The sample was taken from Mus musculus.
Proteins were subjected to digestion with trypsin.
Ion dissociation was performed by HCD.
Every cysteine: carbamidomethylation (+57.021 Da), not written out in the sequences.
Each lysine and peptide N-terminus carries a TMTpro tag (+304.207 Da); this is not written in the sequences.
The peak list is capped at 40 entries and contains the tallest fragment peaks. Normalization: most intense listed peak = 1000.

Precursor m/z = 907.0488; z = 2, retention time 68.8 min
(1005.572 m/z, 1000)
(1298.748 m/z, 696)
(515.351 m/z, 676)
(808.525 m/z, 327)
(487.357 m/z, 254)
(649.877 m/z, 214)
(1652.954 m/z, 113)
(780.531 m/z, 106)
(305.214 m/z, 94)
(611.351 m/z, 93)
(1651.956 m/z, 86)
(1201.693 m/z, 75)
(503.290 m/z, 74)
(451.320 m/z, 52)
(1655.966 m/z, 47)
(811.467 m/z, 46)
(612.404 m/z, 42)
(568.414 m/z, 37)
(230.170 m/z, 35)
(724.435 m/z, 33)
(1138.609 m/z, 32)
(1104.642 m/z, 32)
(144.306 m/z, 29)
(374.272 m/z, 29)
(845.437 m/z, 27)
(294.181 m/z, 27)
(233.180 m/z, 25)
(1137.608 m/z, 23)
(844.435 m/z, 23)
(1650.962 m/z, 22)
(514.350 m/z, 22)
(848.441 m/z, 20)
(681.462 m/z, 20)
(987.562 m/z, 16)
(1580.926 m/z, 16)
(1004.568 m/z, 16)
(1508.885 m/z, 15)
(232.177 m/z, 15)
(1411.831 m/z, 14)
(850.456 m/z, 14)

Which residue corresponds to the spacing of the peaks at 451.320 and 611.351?
The gap equals 160.031 and corresponds to cysteine (C) with carbamidomethylation, which has a residue mass of 160.031.

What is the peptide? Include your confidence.
PLPPVPPSICK, 0.99

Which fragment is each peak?
| m/z | ion |
|---|---|
| 1005.572 | y6 |
| 1298.748 | y9 |
| 515.351 | b2 |
| 808.525 | b5 |
| 487.357 | a2 |
| 649.877 | y9^2 |
| 780.531 | a5 |
| 305.214 | intact tag |
| 611.351 | y2 |
| 1201.693 | y8 |
| 503.290 | y6^2 |
| 451.320 | y1 |
| 811.467 | y4 |
| 612.404 | b3 |
| 724.435 | y3 |
| 1104.642 | y7 |
| 374.272 | a1 |
| 294.181 | PPV internal |
| 987.562 | y6-18 |
| 1411.831 | y10 |

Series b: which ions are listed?
b2, b3 and b5.

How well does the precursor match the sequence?
The calculated m/z equals 907.0487; accordingly, the error equals +0.1 ppm.

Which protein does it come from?
MAP kinase-activating death domain protein (Madd, Q80U28), residues 737 to 747.

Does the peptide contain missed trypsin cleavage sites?
No, none.